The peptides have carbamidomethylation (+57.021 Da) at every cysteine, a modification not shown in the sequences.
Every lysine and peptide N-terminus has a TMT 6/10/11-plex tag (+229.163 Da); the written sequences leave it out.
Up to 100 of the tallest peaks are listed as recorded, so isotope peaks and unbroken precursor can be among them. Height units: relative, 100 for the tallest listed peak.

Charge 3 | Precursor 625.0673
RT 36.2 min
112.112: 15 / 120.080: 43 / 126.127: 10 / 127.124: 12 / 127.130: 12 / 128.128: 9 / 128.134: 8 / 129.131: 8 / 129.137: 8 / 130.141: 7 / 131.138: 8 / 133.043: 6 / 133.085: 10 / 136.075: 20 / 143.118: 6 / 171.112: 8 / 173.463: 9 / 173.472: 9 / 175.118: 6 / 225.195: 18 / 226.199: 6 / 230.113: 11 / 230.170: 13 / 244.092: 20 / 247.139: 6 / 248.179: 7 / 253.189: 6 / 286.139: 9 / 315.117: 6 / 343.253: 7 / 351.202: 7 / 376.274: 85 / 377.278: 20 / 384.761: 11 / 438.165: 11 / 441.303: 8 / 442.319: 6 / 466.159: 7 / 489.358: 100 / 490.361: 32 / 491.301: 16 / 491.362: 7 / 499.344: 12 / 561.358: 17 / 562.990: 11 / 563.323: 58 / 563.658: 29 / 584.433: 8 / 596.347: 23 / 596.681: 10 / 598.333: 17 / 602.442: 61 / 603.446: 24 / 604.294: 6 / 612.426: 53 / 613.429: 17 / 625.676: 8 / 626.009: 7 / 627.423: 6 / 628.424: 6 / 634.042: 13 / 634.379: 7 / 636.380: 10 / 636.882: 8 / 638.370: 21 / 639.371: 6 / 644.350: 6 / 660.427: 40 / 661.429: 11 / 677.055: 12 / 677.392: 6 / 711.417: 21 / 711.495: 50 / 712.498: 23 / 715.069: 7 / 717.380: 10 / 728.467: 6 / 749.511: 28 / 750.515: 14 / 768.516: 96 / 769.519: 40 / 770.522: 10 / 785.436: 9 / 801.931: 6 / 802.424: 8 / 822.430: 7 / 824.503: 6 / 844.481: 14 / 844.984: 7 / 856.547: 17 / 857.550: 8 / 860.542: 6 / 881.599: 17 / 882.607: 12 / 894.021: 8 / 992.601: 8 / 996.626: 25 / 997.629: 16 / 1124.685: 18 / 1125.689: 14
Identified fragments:
- y1 +K, 376.27
- y2 +L, 489.36
- y3 +L, 602.44
- y4 +F, 749.51
- y6 +DQ, 992.60
- b1 +I, 343.25
- b2 +V, 442.32
- b3 +G, 499.34
- b4 +L, 612.43
- b5 +V, 711.50
- b6 +G, 768.52
- b7 +I, 881.60
- b8 +D, 996.63
- b9 +Q, 1124.69
- y3-H2O, 584.43
- y5-NH3, 860.54
- GL-CO internal, 143.12
- GL internal, 171.11
- DQ internal, 244.09
- GID internal, 286.14
- immonium F, 120.08
- tag ion, 230.17
- tag reporter, 126.13
- tag reporter, 127.12
- tag reporter, 127.13
- tag reporter, 128.13
- tag reporter, 128.13
- tag reporter, 129.13
- tag reporter, 129.14
- tag reporter, 130.14
- tag reporter, 131.14
- y1 M+1, 377.28
- y2 M+1, 490.36
- y2 M+2, 491.36
- y3 M+1, 603.45
- b4 M+1, 613.43
- b5 M+1, 712.50
- y4 M+1, 750.52
- b6 M+1, 769.52
- b6 M+2, 770.52
- b7 M+1, 882.61
- b8 M+1, 997.63
- b9 M+1, 1125.69
Peptide call: IVGLVGIDQFLLK
Probability: 0.99
Alternative assignments: -
Modified residues: only the fixed ones | Molecular formula: C84[13C]8H155N17[15N]2O21 | Theoretical neutral mass: 1872.1854 Da | Explained intensity: 60% | Taxon: Chaetomium thermophilum | Observed mass: 1872.180 Da | Specificity: one end was not made by the enzyme

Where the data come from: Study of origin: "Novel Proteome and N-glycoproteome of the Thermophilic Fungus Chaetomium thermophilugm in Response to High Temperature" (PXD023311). Sample source (organism): Thermochaetoides thermophila. The sample: strain: CGMCC 3.17990; material: mycelium; medium: CCM medium; time: 3 days growth; temperature: 30, 50 and 55 °C mixed in one TMT set; fraction: 12. enzyme=trypsin. Run on Q Exactive Plus, fragmented with HCD.